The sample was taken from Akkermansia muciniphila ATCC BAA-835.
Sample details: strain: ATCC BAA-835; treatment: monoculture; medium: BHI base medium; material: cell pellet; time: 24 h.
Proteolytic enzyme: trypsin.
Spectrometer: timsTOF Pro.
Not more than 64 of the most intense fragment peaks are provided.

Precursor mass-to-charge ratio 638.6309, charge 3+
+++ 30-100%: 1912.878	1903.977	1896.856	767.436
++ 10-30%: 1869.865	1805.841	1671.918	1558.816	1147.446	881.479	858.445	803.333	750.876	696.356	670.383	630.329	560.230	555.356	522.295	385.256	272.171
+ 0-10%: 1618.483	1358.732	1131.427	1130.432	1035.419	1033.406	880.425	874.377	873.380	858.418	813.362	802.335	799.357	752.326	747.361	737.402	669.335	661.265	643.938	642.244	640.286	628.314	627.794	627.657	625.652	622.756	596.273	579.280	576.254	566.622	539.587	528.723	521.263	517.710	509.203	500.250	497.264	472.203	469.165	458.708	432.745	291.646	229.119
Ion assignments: 272.171 is y2, 385.256 is y3, 555.356 is y5, 670.383 is y6, 767.436 is y7, 881.479 is y8, 521.263 is y9(2+), 802.335 is b7, 873.380 is b8, 1033.406 is b9, 1147.446 is b10, 622.756 is b11(2+), 1130.432 is b10-NH3, 813.362 is b15-NH3(2+), 1131.427 is b10-NH3 isotope
Plausible peptides: {"KTPDAC(cam)EAC(cam)NPDGLIPR": "99%"}
Precursor error: -3.3 ppm | Bonds covered: 8 of 16 | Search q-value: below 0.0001 | Residues whose order the peaks leave open: K1-E7, G13-L14, P16-R17